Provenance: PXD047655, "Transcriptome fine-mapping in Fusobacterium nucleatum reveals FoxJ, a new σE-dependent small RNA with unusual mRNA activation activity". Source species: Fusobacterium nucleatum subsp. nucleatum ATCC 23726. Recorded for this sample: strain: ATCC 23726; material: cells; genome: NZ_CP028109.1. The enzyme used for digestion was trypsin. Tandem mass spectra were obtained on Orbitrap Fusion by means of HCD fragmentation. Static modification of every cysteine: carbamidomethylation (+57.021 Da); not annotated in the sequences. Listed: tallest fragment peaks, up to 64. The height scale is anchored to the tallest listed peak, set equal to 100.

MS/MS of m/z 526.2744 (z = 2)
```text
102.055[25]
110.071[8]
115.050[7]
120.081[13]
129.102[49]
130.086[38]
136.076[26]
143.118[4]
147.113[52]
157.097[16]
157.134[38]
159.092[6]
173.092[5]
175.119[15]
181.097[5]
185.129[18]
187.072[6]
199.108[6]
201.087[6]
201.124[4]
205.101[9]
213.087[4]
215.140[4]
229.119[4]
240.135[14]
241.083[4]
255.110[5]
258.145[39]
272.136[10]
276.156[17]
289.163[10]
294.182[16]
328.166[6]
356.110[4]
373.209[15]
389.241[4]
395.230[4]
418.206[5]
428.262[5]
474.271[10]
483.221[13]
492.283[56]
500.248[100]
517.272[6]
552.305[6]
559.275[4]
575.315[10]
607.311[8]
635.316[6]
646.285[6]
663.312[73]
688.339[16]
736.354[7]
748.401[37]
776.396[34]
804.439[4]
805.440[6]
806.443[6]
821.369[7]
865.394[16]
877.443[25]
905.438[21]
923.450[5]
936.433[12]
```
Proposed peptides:
#1 RDLDYLEK: 0.99
Modified residues: none
Precursor mass error: -0.3 ppm
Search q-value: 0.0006
Source protein: Transcriptional regulator, DeoR family (lacR, D5RB96)
Residues: 38-45
Species: Fusobacterium nucleatum
Neutral mass: 1050.534 Da
Annotated peaks: b4 500.248, b5 663.312, y1 147.113, y1-18 129.102, y2-18 258.145, y1-17 130.086, a6 748.401, b6 776.396, imm. Y 136.076, a7 877.443, imm. E 102.055, b7 905.438, y2 276.156, b4-17 483.221, b2 272.136, prec-18^2 517.272, y4 552.305, b5-17 646.285, a5 635.316, b2-17 255.110, y3 389.241, int DL-28 201.124, int DL 229.119